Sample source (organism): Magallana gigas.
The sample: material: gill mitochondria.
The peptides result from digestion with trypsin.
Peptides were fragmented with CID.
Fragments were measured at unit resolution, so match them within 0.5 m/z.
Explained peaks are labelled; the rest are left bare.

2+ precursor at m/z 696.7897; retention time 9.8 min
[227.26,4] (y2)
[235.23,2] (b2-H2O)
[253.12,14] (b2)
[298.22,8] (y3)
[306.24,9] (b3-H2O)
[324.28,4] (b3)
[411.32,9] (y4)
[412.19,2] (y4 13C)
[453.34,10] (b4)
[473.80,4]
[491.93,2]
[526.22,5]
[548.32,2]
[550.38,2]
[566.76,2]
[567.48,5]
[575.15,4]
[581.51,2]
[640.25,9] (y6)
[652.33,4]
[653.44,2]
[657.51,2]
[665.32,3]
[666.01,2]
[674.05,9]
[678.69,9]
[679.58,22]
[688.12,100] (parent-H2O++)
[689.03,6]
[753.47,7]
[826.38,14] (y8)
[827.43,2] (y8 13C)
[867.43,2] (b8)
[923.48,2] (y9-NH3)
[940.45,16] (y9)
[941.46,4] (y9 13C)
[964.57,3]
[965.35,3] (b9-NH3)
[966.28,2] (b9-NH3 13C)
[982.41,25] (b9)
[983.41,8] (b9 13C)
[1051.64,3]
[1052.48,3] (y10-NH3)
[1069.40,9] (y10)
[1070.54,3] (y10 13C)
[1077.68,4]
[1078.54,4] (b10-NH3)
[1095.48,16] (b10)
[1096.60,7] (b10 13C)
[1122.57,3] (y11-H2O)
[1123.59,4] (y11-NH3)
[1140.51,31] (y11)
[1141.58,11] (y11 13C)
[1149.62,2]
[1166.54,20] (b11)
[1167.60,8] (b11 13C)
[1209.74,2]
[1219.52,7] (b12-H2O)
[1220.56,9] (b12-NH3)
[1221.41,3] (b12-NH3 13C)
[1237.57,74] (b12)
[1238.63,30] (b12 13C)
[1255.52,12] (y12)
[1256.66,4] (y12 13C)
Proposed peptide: HDAENGENDIAAH (almost certain, 99%)
Modifications: none; Elemental formula: C55H81N19O24; Monoisotopic mass: 1391.5702 Da; Precursor error: -3.8 ppm; Specificity: one end was not made by the enzyme; Order not fixed by the main ion series: G6-E7